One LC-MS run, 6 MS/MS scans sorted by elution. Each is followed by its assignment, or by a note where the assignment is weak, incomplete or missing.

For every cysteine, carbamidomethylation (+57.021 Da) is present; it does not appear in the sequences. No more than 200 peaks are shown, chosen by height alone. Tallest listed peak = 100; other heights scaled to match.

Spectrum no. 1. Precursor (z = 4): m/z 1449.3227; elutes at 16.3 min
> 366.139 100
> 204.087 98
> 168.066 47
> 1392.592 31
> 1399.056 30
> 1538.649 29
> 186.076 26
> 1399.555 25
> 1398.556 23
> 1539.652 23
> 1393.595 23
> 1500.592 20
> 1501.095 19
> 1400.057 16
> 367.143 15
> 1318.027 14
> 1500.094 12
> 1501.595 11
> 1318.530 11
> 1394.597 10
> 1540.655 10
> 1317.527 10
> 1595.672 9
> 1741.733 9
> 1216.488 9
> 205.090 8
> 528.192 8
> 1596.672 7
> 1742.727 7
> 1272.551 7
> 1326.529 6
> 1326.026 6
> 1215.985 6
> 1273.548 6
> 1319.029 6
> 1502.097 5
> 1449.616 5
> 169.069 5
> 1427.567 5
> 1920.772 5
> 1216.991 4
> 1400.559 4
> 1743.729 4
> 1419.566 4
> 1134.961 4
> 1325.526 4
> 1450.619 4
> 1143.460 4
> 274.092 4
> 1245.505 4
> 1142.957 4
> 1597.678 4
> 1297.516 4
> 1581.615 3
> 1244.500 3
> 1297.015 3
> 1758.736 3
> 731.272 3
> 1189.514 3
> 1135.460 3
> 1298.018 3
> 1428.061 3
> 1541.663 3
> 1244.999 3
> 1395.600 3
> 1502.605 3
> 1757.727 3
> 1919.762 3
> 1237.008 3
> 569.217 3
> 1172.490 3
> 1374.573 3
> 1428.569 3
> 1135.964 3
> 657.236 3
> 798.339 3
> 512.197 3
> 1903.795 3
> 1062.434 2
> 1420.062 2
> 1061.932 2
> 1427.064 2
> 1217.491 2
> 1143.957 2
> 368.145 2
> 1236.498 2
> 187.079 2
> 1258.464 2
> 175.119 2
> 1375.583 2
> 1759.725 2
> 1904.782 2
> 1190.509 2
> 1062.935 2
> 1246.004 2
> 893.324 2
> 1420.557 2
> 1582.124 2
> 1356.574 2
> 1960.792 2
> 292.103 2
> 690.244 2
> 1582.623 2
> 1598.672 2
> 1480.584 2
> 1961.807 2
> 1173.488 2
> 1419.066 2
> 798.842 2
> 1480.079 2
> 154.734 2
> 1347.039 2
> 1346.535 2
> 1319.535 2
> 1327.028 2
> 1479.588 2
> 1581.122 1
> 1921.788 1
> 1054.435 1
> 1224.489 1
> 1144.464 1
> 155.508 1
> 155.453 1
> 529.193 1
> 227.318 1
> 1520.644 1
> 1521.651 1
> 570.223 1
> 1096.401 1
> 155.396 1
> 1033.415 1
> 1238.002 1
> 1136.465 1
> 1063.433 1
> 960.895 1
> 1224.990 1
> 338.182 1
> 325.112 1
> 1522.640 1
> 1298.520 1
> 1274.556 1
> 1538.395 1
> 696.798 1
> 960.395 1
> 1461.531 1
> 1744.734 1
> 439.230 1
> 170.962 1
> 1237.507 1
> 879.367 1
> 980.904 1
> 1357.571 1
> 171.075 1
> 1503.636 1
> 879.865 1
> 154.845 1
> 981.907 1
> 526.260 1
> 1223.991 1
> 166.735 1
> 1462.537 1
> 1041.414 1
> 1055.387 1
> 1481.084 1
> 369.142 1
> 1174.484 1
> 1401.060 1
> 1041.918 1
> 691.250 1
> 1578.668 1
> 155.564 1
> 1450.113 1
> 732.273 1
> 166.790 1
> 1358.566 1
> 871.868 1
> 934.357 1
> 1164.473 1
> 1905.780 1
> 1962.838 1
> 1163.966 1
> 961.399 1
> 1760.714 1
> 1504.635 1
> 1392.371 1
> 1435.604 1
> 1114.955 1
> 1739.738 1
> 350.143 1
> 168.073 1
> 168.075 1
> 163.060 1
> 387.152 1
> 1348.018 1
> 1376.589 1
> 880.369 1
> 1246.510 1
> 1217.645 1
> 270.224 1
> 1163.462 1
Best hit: unassigned
Measured neutral mass: 5793.262 Da

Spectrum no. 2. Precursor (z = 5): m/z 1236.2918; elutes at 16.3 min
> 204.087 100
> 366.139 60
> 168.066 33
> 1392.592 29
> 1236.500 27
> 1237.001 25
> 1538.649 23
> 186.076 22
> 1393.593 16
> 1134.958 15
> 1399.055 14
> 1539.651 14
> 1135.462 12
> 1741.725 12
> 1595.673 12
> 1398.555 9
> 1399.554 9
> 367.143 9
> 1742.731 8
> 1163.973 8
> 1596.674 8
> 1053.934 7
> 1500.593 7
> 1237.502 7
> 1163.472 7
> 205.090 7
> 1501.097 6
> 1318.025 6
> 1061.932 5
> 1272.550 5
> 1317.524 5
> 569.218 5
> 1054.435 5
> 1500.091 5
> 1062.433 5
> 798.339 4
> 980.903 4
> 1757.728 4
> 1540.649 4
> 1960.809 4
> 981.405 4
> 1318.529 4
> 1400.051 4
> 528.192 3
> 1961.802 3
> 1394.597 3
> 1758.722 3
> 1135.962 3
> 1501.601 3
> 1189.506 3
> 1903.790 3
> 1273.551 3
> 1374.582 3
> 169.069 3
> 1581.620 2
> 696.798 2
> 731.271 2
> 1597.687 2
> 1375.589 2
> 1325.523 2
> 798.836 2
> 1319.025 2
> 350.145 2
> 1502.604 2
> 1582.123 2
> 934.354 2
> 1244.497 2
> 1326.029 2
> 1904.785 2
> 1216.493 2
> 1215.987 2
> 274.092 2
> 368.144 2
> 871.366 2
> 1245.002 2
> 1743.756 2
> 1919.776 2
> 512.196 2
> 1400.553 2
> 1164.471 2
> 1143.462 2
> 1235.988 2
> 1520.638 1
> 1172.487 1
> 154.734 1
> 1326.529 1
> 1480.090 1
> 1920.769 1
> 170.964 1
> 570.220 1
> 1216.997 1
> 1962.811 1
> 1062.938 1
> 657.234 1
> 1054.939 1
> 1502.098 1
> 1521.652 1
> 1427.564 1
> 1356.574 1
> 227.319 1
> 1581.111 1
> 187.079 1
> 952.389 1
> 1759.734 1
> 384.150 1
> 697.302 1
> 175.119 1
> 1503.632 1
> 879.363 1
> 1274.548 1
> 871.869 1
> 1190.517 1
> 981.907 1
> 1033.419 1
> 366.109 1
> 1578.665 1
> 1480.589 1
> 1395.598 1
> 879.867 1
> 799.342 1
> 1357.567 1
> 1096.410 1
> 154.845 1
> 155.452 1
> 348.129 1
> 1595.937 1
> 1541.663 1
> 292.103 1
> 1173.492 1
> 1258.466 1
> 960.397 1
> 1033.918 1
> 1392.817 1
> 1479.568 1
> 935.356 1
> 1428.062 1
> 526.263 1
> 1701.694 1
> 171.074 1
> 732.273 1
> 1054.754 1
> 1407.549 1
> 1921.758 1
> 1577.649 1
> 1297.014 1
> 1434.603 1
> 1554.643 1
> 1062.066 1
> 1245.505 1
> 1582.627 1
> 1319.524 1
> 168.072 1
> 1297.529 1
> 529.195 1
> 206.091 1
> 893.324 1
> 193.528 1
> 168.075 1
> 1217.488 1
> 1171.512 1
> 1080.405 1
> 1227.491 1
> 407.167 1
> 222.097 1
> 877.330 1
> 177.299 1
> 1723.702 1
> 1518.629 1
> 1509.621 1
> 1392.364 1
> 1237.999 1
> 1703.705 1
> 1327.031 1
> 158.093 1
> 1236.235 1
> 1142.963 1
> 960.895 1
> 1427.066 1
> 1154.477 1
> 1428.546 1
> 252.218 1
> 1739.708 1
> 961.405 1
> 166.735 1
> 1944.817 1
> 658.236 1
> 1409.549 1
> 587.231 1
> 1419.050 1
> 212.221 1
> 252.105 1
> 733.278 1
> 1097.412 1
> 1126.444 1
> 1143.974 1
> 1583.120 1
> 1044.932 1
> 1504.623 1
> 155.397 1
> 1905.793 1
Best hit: no confident match
Measured neutral mass: 6176.423 Da

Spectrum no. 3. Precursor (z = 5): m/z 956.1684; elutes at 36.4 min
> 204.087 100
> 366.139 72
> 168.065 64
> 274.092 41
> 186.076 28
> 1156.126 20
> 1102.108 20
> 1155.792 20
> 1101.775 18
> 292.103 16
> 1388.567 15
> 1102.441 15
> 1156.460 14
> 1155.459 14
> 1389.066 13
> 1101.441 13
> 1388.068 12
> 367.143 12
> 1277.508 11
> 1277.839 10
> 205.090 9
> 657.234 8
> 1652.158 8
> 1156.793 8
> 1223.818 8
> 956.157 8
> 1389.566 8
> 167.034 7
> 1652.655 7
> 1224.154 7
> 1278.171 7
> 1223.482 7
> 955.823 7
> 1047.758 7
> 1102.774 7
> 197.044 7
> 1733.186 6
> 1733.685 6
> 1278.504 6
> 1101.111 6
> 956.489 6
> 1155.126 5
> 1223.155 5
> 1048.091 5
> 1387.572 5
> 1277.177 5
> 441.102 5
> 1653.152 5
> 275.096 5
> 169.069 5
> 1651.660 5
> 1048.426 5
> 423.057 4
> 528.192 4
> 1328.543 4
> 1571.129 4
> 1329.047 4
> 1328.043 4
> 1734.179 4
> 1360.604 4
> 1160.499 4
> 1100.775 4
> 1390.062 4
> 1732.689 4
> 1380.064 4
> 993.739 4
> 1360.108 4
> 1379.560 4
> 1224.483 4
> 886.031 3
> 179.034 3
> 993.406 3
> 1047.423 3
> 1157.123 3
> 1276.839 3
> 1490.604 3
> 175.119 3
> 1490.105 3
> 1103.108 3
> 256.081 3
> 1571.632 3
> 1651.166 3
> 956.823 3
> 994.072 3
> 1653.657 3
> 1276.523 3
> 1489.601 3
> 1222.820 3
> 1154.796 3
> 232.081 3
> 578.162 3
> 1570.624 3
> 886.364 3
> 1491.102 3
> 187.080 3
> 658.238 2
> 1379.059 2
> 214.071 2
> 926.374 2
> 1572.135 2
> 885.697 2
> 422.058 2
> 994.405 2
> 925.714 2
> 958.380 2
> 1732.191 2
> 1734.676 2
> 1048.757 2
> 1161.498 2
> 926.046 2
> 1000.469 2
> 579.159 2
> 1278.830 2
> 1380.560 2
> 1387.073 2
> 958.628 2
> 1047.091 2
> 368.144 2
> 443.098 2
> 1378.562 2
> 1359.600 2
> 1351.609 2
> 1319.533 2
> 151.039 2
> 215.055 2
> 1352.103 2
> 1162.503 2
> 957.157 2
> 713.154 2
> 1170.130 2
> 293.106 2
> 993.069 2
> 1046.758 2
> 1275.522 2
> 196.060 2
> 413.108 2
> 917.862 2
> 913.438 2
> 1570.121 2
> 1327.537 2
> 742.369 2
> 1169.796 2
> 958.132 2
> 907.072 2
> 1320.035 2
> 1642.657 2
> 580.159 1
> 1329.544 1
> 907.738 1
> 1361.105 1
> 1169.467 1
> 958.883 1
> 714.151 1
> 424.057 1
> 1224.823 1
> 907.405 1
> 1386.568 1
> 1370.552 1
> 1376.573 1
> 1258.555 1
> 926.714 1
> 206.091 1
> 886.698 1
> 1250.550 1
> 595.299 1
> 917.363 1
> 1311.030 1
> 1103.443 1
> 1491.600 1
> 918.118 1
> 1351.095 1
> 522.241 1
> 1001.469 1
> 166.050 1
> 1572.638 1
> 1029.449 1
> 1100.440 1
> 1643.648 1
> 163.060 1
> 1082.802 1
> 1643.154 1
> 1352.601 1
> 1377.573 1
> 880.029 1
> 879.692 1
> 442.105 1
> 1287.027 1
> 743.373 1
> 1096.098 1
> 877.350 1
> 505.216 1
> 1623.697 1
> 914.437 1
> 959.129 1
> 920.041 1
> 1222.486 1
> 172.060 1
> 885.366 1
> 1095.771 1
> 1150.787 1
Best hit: no reliable match
Measured neutral mass: 4775.806 Da

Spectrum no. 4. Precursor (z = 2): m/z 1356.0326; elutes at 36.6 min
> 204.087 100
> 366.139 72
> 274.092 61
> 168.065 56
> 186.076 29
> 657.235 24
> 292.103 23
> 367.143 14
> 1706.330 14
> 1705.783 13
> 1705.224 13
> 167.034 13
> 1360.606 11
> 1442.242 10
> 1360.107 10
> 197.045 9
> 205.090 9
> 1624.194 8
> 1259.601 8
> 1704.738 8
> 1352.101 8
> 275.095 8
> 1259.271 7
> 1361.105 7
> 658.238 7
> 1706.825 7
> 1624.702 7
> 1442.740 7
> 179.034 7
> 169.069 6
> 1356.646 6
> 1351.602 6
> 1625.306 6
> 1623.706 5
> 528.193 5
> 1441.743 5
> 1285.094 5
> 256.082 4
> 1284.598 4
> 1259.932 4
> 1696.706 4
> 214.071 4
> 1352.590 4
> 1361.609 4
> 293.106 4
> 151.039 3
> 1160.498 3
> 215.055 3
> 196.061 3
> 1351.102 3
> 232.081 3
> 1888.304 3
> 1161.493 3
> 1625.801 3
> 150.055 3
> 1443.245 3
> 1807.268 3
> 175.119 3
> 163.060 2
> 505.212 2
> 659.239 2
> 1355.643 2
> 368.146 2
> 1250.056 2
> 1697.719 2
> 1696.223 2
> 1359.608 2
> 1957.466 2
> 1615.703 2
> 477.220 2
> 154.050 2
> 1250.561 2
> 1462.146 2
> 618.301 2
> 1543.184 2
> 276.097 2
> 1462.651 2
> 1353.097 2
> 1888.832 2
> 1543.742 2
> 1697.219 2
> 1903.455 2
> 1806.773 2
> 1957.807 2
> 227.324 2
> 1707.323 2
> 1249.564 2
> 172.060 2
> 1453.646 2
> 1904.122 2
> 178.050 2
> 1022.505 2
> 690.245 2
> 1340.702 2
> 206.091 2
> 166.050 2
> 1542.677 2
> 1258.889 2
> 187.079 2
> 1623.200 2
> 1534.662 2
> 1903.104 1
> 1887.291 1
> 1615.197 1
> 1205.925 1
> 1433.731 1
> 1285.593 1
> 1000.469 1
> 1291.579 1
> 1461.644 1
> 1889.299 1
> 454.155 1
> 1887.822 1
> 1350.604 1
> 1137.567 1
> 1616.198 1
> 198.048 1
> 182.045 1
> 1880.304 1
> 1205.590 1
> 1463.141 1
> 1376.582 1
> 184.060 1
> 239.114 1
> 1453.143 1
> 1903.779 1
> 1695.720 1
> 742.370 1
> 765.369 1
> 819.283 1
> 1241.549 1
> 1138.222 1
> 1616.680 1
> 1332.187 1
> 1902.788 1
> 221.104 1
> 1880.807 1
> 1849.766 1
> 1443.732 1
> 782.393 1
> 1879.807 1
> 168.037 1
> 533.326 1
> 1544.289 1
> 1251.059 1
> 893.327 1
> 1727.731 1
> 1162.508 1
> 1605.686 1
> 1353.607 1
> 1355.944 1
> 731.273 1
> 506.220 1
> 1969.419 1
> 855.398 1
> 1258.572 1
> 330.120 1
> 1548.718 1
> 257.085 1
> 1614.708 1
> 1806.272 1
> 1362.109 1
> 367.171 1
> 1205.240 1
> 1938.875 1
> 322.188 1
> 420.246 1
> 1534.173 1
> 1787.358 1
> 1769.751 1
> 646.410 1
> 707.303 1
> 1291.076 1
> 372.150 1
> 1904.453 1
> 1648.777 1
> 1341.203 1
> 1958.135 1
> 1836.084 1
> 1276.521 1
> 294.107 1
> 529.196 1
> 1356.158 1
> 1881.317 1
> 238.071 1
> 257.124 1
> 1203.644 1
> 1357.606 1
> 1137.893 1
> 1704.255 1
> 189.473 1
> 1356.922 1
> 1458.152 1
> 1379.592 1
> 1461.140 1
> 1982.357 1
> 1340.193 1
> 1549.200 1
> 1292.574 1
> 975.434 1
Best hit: not identified
Measured neutral mass: 2710.051 Da

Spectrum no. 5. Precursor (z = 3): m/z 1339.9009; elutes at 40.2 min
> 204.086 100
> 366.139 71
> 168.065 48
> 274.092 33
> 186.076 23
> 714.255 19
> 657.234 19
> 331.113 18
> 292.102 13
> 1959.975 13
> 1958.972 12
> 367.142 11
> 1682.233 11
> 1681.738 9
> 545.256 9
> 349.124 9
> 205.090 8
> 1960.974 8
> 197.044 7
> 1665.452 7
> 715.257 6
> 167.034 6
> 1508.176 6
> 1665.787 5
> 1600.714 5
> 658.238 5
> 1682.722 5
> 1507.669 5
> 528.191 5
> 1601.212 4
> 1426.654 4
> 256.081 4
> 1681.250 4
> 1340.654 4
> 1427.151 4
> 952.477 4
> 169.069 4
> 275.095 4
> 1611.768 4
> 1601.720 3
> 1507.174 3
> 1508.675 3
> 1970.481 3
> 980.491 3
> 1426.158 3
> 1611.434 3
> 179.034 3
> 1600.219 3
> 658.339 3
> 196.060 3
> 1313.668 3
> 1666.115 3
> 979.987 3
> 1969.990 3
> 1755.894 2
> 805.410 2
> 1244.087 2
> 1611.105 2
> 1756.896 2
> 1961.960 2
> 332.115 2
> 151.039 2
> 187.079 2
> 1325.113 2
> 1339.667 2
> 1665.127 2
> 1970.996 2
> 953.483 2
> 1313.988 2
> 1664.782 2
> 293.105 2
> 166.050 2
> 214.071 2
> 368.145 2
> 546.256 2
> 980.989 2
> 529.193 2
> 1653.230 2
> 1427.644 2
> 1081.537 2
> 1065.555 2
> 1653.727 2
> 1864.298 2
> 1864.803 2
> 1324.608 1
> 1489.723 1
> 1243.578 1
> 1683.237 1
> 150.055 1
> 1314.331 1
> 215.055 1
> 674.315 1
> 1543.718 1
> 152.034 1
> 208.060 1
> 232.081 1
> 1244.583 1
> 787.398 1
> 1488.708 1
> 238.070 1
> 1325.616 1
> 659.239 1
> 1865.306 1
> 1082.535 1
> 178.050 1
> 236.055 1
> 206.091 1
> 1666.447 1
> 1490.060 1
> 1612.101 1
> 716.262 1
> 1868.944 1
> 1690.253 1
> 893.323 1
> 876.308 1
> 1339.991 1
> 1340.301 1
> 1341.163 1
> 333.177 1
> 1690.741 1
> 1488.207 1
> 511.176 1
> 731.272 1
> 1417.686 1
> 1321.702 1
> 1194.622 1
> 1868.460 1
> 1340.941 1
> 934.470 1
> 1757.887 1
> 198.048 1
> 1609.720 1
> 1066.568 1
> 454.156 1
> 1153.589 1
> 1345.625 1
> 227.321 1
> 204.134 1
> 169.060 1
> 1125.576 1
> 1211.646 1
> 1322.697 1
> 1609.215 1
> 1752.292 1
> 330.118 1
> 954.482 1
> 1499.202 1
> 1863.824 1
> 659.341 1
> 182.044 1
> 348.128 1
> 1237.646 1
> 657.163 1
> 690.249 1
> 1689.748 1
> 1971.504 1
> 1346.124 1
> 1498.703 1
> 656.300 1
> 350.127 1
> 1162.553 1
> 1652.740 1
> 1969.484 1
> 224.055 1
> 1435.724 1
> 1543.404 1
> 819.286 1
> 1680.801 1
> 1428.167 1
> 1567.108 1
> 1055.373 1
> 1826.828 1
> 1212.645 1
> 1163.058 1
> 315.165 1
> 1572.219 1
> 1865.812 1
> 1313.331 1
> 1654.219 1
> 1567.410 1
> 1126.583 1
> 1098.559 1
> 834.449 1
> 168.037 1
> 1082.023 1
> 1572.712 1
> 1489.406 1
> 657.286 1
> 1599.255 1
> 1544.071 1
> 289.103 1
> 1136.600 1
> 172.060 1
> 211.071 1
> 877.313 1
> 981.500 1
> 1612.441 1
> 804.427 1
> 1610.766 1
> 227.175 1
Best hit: unidentified
Measured neutral mass: 4016.681 Da

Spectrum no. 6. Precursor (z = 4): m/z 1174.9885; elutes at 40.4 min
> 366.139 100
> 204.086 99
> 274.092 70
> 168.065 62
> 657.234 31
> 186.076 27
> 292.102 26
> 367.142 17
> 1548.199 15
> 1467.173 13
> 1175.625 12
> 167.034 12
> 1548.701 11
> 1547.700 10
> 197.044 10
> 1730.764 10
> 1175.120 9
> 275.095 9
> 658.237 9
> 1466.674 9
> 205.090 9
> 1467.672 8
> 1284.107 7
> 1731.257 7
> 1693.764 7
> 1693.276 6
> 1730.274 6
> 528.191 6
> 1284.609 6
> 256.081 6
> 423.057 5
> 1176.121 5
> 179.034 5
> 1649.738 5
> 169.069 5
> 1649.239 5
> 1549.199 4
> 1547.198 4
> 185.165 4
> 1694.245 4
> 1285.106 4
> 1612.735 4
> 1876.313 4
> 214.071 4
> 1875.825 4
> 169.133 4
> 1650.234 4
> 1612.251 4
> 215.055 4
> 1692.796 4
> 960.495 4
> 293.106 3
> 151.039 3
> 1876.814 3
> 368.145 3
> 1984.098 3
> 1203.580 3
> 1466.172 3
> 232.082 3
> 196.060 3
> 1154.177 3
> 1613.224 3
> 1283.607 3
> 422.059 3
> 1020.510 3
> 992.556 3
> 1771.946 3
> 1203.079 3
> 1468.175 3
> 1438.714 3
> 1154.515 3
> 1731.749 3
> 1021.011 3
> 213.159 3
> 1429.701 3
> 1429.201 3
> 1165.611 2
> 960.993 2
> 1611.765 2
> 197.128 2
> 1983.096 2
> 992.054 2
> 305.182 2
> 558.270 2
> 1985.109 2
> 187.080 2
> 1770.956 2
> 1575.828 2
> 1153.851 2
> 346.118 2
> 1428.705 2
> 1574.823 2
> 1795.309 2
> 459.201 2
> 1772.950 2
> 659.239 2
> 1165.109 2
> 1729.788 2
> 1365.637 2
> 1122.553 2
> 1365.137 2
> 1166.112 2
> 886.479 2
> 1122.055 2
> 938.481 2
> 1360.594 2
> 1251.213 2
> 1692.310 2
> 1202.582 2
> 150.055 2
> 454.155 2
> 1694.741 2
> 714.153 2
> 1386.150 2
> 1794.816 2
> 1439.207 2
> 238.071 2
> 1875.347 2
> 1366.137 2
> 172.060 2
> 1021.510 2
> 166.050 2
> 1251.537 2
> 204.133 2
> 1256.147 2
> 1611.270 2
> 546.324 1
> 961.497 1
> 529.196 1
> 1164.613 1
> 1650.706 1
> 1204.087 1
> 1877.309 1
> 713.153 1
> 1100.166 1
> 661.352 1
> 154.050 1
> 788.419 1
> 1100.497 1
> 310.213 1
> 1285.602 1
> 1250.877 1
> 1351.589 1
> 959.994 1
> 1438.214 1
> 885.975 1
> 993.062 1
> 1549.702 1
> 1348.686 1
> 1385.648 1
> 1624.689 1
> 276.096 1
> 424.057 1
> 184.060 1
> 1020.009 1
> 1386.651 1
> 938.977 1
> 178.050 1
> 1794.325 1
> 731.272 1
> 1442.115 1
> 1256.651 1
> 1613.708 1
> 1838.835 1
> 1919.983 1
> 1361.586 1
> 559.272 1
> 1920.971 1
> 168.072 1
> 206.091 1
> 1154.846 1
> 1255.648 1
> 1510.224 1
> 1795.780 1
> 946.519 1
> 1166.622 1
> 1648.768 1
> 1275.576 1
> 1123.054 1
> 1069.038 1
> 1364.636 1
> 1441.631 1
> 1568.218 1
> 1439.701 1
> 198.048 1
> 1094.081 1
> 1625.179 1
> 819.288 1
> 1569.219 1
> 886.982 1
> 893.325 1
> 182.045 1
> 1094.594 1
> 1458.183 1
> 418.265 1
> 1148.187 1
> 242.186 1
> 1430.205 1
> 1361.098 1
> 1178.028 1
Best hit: unknown
Measured neutral mass: 4695.925 Da

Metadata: Cleaved with trypsin. For these spectra the fragmentation method was HCD.